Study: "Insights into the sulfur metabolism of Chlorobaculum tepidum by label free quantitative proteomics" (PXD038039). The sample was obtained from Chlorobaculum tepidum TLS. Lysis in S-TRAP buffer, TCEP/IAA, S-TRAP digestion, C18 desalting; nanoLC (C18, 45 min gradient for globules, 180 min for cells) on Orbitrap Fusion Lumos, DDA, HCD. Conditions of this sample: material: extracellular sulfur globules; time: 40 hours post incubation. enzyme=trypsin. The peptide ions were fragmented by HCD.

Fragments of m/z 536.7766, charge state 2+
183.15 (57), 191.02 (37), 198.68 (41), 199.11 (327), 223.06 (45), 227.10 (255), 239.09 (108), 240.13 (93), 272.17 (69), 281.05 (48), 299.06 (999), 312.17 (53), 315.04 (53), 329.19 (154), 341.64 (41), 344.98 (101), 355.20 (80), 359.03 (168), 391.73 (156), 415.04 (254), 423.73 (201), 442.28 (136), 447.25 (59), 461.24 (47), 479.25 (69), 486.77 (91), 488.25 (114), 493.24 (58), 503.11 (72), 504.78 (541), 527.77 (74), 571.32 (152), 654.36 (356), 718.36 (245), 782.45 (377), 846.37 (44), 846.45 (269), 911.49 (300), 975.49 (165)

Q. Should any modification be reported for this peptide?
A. Yes, oxidation on M4.

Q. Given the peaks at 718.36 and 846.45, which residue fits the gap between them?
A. With a residue mass of 128.09, lysine (K) matches the gap of 128.09.

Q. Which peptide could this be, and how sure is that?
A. PEKM[Oxidation]ELGPR 0.99

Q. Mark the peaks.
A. 199.11 [a2], 227.10 [b2], 272.17 [y2], 312.17 [y3-17], 329.19 [y3], 355.20 [b3], 391.73 [y7-64^2+], 423.73 [y7^2+], 442.28 [y4], 479.25 [y8-18^2+], 488.25 [y8^2+], 504.78 [precursor-64^2+], 527.77 [precursor-18^2+], 571.32 [y5], 654.36 [y6-64], 718.36 [y6], 782.45 [y7-64], 846.45 [y7], 911.49 [y8-64], 975.49 [y8]

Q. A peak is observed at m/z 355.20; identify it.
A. m/z 355.20: b3, the first 3 residues (PEK), charge 1+.